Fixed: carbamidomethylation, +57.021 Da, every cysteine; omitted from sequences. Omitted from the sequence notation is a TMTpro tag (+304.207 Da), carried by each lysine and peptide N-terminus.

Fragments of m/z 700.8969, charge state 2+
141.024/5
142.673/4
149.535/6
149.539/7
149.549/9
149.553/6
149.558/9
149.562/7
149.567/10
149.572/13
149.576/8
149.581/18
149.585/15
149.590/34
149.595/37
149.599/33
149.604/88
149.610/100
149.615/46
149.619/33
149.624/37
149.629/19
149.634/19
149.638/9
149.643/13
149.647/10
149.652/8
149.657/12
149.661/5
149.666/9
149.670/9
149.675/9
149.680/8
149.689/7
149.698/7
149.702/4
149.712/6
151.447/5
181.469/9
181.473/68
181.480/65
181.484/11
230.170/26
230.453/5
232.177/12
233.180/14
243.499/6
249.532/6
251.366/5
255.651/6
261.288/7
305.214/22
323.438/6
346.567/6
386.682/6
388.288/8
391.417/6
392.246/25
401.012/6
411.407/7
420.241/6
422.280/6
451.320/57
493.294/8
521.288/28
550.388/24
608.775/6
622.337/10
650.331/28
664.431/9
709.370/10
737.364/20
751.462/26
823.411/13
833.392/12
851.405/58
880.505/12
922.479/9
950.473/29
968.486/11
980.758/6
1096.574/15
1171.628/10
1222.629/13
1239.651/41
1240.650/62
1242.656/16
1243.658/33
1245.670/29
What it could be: {"SEESNVK": "almost certain, 99%"}
Formula: C47[13C]14H103N11[15N]4O21; Monoisotopic mass: 1399.7804 Da; Mass error: -0.8 ppm; Intensity explained: 25%; Backbone bonds with an ion: 6 of 6
Marked peaks: 451.320 is y1, 550.388 is y2, 664.431 is y3, 751.462 is y4, 880.505 is y5, 392.246 is b1, 521.288 is b2, 650.331 is b3, 737.364 is b4, 851.405 is b5, 950.473 is b6, 833.392 is b5-H2O, 493.294 is a2, 622.337 is a3, 709.370 is a4, 823.411 is a5, 922.479 is a6, 305.214 is intact tag

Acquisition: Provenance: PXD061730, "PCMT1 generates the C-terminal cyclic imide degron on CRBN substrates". Species in the dataset: Homo sapiens and Mus musculus. The sample: run type: fraction series; material: hippocampus; tmt channels: wild type and Crbn knockout mice (4 each); fraction: 10. Proteolysis: trypsin. Instrument and fragmentation method: Orbitrap Eclipse, HCD.